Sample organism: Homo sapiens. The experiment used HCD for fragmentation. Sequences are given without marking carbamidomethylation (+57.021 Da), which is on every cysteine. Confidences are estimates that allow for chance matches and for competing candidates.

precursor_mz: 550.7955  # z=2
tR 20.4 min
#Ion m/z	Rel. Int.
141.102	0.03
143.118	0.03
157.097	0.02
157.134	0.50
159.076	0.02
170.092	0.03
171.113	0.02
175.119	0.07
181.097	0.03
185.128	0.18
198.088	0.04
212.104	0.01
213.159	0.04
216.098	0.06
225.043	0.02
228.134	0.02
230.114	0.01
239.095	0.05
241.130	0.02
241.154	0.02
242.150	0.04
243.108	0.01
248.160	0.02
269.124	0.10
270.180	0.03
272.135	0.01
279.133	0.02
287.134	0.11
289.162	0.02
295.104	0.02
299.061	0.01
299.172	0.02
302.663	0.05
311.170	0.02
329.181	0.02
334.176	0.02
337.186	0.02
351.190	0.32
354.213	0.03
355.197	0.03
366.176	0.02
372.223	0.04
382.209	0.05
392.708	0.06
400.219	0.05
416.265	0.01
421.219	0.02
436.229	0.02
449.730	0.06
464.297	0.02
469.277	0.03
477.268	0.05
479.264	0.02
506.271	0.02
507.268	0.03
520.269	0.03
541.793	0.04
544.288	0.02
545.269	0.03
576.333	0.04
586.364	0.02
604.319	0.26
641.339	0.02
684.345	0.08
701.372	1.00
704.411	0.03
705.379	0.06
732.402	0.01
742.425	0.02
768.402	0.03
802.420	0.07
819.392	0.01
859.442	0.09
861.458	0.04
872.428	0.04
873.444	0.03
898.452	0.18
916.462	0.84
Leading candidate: AIGGTPPAFNR
Estimated probability: 99%
Modified residues: none; Molecular formula: C49H77N15O14; Monoisotopic mass: 1099.5774 Da; Precursor error: -0.9 ppm; Protein match: Non-POU domain-containing octamer-binding protein (NONO, Q15233); Protein positions: 446-456; Organism: Homo sapiens; Precursor neutral mass: 1099.576 Da; Order not fixed by the main ion series: A1-I2
Ion assignments:
* 175.119 = y1
* 289.162 = y2
* 436.229 = y3
* 507.268 = y4
* 604.319 = y5
* 302.663 = y5++
* 701.372 = y6
* 351.190 = y6++
* 802.420 = y7
* 859.442 = y8
* 916.462 = y9
* 185.128 = b2
* 242.150 = b3
* 299.172 = b4
* 400.219 = b5
* 272.135 = y2-NH3
* 684.345 = y6-NH3
* 392.708 = y7-H2O++
* 421.219 = y8-H2O++
* 898.452 = y9-H2O
* 449.730 = y9-H2O++
* 506.271 = y10-H2O++
* 382.209 = b5-H2O
* 479.264 = b6-H2O
* 157.134 = a2
* 372.223 = a5
* 541.793 = p-H2O++
* 143.118 = internal IG-CO
* 159.076 = internal GT
* 171.113 = internal IG
* 198.088 = internal GGT-H2O
* 216.098 = internal GGT
* 228.134 = internal IGG
* 329.181 = internal IGGT